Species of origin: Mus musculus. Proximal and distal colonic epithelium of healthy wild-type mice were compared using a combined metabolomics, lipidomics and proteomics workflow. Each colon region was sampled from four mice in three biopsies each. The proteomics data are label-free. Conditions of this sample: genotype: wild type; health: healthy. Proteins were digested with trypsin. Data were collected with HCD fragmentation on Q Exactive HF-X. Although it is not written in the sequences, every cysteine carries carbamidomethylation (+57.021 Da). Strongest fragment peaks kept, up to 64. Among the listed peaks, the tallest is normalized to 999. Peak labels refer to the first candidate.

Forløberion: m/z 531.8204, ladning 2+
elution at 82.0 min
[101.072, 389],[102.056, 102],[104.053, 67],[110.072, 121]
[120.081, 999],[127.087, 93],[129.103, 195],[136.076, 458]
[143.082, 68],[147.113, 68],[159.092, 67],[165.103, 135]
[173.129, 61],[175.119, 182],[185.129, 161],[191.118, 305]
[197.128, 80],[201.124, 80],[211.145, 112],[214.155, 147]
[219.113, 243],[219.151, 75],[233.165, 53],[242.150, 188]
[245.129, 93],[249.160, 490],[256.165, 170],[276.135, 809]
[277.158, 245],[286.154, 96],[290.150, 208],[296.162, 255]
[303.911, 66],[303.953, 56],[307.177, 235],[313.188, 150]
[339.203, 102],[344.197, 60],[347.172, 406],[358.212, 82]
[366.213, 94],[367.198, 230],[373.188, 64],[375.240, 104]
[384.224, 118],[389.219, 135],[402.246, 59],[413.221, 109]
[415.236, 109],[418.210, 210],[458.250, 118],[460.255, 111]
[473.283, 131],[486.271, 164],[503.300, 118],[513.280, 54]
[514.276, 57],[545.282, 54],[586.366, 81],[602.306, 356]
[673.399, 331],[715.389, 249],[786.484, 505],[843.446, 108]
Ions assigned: y1 = 175.119 | y3 = 402.246 | y4 = 473.283 | y5 = 586.366 | y6 = 673.399 | y7 = 786.484 | b2 = 277.158 | y2-NH3 = 286.154 | a2 = 249.160 | immonium Q = 101.072 | immonium Y = 136.076
ID: YLLSLAVQR (confidence 0.99)
Mods: none; Molecular formula: C49H83N13O13; Calculated mass: 1061.6233 Da; Precursor mass error: +2.7 ppm; Matched intensity: 25%; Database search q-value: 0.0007; Protein: Telomerase protein component 1 (Tep1, P97499); Species: Mus musculus; Neutral mass: 1061.626 Da; Stretches of unproven order: Y1-L2, V7-Q8